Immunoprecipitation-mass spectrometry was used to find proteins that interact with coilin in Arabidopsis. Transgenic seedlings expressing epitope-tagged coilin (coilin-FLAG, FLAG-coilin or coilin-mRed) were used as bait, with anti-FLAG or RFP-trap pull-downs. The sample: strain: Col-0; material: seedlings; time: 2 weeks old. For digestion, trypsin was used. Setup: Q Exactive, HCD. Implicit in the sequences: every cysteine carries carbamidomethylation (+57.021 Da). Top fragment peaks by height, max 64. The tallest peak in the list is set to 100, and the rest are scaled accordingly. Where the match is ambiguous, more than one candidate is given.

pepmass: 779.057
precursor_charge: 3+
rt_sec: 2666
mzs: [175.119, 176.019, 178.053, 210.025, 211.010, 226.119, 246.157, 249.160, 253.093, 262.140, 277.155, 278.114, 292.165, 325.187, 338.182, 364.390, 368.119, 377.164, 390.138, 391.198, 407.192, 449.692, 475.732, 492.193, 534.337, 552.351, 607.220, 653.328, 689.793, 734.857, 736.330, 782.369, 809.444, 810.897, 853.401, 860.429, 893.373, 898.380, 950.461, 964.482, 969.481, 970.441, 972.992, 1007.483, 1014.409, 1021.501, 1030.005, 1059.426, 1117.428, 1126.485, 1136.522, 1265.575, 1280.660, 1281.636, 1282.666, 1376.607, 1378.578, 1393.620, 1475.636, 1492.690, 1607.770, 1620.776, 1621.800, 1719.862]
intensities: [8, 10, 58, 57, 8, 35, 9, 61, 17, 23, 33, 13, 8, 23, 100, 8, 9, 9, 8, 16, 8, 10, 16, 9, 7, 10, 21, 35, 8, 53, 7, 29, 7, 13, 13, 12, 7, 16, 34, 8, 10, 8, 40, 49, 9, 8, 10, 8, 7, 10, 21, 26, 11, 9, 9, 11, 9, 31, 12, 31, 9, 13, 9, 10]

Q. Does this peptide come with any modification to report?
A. No, none to report.

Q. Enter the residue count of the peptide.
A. It contains 20 residues.

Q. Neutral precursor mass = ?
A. 2334.149 Da, from (m/z − 1.00728) × 3.

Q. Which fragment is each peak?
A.
- y_1 +R, 175.12
- y_2 +Y, 338.18
- y_5 +SLD, 653.33
- y_6 +E, 782.37
- y_7 +A, 853.40
- y_8 +P, 950.46
- y_8 2+, 475.73
- y_9 +G, 1007.48
- y_10 +E, 1136.52
- y_11 +E, 1265.58
- y_12 +Q, 1393.62
- y_13 +V, 1492.69
- y_14 +K, 1620.78
- y_14 2+, 810.90
- y_15 +V, 1719.86
- y_15 2+, 860.43
- y_17 2+ +PQ, 972.99
- y_18 2+ +N, 1030.01
- b_2 +IY, 277.16
- b_3 +N, 391.20
- y_12-NH3, 1376.61
- y_17-NH3 2+, 964.48
- y_18-NH3 2+, 1021.50
- a_2, 249.16
- internal PQ, 226.12
- internal YN, 278.11
- internal PQV, 325.19
- internal PQVKV, 552.35

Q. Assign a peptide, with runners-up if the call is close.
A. IYNPQVKVQEEGPAESLDYR (confidence 99%)

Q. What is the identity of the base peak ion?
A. That peak, m/z 338.182, is y_2: the last 2 residues (YR), charge 1+.